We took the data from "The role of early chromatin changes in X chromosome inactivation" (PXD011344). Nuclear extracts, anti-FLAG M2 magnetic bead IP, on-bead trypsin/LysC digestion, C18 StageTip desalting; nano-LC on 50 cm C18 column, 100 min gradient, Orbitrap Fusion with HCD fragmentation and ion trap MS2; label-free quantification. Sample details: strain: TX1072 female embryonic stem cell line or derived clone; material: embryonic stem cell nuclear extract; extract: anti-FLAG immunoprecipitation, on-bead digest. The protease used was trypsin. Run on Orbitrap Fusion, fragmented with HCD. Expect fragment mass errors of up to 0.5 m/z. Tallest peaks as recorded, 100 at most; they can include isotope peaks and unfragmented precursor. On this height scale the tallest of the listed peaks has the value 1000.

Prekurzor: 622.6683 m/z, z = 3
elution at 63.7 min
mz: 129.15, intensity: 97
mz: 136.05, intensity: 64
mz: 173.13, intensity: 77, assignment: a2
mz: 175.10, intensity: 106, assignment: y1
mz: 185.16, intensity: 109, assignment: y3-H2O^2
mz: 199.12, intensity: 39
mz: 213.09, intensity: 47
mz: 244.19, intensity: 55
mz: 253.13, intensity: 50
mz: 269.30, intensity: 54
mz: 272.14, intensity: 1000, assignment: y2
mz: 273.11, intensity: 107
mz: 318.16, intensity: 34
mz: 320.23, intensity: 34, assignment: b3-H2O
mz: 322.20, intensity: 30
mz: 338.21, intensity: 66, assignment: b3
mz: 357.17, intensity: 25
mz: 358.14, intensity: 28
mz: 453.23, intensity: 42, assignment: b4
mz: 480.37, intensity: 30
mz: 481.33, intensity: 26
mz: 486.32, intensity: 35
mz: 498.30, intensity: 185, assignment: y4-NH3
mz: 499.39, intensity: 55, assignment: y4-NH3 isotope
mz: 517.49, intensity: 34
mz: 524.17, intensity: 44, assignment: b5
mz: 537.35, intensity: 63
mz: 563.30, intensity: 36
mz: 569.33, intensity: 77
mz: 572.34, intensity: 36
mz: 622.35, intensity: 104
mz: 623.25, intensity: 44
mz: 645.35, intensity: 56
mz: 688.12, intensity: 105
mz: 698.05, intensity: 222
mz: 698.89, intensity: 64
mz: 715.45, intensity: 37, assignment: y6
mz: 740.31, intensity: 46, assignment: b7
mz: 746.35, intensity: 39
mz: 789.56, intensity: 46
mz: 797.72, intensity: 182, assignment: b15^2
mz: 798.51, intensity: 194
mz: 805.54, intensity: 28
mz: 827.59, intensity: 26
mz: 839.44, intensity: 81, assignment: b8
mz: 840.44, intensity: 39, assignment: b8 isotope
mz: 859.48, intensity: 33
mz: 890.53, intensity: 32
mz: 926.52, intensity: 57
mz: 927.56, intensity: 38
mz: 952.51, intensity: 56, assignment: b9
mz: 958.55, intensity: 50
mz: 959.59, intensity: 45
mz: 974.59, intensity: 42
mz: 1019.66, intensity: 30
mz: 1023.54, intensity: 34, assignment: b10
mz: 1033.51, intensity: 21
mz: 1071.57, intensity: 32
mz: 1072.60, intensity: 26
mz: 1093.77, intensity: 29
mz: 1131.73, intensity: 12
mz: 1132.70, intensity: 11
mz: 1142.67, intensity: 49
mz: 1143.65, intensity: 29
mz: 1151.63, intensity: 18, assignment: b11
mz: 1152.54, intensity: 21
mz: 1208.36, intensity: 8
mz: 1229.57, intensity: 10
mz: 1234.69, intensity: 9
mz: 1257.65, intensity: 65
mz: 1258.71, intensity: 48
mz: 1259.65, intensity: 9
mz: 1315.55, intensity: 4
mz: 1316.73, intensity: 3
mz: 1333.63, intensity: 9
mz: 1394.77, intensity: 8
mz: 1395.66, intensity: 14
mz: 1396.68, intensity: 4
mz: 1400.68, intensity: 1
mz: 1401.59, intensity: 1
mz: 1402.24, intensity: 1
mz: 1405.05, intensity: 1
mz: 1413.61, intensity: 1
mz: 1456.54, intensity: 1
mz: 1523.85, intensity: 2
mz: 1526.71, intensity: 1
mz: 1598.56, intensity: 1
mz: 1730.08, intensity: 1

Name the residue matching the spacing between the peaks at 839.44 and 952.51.
The spacing comes out at 113.07. That corresponds to leucine or isoleucine (L/I), residue mass 113.08.

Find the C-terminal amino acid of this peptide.
Arginine, written R.

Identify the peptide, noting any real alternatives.
SLHDALCVLAQTVKDPR 0.99

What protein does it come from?
T-complex protein 1 subunit beta (Cct2, P80314), residues 389 to 405.

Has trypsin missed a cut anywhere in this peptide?
The count is 1, after K14.

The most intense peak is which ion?
The peak at m/z 272.14 is the ion y2, which here means the last 2 residues (PR), charge 1+.

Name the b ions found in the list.
b3, b4, b5, b7, b8, b9, b10, b11 and b15.